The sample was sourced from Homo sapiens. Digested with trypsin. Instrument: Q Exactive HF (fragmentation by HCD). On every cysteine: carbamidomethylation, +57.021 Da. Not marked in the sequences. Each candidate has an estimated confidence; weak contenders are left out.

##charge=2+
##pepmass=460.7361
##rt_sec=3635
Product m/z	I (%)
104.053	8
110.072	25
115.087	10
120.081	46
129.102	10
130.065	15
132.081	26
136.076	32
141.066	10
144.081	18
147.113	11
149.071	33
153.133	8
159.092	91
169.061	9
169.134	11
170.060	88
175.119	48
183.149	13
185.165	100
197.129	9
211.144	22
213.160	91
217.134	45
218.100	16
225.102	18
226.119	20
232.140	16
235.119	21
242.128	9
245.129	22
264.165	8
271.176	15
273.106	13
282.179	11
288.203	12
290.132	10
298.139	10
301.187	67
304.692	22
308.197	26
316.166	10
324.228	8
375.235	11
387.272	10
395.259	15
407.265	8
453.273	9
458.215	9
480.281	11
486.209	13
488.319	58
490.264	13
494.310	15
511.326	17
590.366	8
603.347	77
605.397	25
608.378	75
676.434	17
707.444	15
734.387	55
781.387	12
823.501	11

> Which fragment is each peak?
104.05 -> imm. M, 159.09 -> imm. W, 175.12 -> y1, 271.18 -> y2-NH3, 288.20 -> y2, 290.13 -> a2, 387.27 -> y3, 488.32 -> y4, 603.35 -> y5, 734.39 -> y6

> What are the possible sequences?
#1 WMDTVIR, 0.99

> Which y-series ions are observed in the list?
y1, y2, y3, y4, y5 and y6.